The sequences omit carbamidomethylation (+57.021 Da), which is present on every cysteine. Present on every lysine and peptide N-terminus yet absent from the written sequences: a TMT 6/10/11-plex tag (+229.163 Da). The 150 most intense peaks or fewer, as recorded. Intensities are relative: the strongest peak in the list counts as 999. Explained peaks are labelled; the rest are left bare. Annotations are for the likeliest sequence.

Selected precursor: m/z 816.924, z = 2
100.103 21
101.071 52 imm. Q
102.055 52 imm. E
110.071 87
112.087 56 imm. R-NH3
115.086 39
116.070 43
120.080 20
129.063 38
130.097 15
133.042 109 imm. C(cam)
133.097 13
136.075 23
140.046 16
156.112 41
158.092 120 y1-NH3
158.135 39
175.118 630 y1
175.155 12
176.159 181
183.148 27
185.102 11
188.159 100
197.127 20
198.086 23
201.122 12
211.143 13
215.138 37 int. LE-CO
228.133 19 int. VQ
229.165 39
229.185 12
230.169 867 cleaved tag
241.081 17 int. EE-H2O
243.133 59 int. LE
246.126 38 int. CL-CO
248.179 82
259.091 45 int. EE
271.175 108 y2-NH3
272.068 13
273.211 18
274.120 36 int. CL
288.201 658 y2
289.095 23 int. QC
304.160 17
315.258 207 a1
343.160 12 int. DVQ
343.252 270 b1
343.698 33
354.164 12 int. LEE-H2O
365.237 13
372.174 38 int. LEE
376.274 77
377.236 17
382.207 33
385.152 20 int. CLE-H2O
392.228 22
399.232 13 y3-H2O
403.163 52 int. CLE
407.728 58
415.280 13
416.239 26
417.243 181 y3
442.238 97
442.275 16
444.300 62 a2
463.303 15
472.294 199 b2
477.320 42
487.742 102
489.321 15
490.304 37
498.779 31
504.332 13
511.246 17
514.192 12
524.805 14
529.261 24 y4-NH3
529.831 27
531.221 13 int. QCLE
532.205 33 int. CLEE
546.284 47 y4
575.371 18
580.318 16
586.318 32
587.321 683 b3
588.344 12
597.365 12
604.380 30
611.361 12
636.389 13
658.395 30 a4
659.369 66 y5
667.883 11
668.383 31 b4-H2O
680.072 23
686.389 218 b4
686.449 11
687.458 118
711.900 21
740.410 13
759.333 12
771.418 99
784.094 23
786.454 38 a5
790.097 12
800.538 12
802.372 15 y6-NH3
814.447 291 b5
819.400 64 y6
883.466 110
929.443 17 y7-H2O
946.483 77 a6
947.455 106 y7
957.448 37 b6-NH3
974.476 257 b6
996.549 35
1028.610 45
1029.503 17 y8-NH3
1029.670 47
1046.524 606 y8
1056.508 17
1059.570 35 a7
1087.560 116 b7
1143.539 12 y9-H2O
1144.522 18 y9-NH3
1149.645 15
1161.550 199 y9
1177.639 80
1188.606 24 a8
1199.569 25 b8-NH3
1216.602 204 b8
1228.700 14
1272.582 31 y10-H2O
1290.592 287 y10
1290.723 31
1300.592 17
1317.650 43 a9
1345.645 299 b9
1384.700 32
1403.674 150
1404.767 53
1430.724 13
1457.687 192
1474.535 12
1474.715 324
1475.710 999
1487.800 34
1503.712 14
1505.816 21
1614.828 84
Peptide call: LEDVQCLEEIR (prob. 99%)
Modifications: only the fixed ones | Elemental formula: C66[13C]4H118N17[15N]O24S | Monoisotopic mass: 1631.8392 Da | Matched intensity: 64% | Cleavages seen: 10 of 10 | Protein: Phosphodiesterase (NEMVEDRAFT_v1g110219, A7S9Q1) | Residues: 183-193 | Taxon: Nematostella vectensis

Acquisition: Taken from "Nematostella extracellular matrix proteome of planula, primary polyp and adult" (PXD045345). The sample under study is from Nematostella vectensis. For digestion, trypsin was used. Instrument | Q Exactive.